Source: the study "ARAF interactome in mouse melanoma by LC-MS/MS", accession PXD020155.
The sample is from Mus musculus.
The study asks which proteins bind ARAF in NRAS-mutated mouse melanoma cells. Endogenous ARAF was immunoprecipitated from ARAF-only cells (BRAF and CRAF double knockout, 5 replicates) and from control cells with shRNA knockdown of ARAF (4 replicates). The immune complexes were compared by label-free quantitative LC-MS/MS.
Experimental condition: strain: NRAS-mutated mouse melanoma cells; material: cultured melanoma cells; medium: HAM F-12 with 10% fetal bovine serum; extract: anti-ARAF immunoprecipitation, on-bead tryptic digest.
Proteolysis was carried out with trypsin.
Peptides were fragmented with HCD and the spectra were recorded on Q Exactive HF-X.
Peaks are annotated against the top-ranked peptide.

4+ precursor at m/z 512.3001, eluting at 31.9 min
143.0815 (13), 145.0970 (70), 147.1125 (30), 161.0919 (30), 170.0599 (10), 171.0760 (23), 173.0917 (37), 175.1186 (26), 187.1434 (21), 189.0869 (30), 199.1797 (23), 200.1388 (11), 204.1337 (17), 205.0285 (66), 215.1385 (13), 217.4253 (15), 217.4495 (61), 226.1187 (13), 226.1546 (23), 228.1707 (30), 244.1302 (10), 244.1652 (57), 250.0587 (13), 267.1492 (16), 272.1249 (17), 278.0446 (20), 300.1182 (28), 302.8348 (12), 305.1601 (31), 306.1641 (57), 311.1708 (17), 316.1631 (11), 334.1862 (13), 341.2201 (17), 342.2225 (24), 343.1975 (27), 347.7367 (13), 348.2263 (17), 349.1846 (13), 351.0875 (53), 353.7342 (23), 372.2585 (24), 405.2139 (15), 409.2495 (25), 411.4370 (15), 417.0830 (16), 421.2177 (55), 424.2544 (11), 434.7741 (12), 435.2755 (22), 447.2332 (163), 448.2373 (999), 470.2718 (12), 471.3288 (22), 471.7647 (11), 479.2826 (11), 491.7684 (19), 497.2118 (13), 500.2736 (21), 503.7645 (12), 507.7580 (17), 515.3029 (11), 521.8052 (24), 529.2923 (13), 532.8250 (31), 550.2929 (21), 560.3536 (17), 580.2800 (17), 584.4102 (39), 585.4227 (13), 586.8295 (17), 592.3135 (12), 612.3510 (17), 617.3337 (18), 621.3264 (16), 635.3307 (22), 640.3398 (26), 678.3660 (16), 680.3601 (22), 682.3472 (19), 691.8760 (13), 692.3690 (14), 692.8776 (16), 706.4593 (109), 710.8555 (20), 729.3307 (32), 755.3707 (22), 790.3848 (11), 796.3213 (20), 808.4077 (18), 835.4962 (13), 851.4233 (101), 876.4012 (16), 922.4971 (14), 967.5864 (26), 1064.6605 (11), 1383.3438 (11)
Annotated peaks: y1 (147.1125), y2-H2O (226.1546), b2 (228.1707), y2 (244.1652), b3 (343.1975), y6-NH3^2 (348.2263), y3 (372.2585), y4 (471.3288), b9^2 (491.7684), y10^2 (532.8250), y5 (584.4102), b12^2 (617.3337), y9 (967.5864), y10 (1064.6605)
Interpretation: VKDPPKGM[Oxidation]IPPGTQLVKPK
Confidence: 90%
Modifications: oxidation on M8
Theoretical neutral mass: 2045.1707 Da
Cleavages seen: 10 of 18
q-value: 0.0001
Protein match: E3 ubiquitin-protein ligase MYCBP2 (Mycbp2, Q7TPH6)
Observed mass: 2045.171 Da